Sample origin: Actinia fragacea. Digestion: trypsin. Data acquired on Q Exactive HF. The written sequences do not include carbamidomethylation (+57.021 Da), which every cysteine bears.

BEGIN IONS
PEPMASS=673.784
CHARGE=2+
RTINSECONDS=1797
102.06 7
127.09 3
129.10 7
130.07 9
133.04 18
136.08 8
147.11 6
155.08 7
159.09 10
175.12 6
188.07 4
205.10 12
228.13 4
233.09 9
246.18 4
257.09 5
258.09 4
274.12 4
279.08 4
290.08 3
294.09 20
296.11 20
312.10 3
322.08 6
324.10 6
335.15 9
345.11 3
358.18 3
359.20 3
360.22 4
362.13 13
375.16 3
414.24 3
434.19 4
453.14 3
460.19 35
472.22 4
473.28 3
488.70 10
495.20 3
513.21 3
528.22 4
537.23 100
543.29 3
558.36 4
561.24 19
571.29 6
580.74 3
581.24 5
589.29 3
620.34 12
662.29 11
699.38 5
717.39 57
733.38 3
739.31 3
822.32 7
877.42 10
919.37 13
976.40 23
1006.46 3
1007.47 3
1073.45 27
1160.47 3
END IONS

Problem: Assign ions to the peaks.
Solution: 175.12 = y(1) +R | 335.15 = y(2) +C | 561.24 = y(4) +PE | 662.29 = y(5) +T | 822.32 = y(6) +C | 919.37 = y(7) +P | 460.19 = y(7)²⁺ | 976.40 = y(8) +G | 488.70 = y(8)²⁺ | 1073.45 = y(9) +P | 537.23 = y(9)²⁺ | 1160.47 = y(10) +S | 580.74 = y(10)²⁺ | 274.12 = b(2) +WS | 528.22 = y(9)-H2O²⁺ | 127.09 = int PG-CO | 155.08 = int PG | 258.09 = int PC | 290.08 = int EC | 513.21 = int PGPCT | 102.06 = imm. E | 133.04 = imm. C(cam) | 159.09 = imm. W

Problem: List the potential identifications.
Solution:
#1 WSPGPCTPECR 0.99

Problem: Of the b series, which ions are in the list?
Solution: b2.

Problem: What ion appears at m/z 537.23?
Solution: The signal at m/z 537.23 corresponds to y(9)²⁺, namely the last 9 residues (PGPCTPECR), charge 2+.

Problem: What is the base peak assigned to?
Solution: m/z 537.23 is labelled y(9)²⁺, which refers to the last 9 residues (PGPCTPECR), charge 2+.

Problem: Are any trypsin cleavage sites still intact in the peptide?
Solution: None present.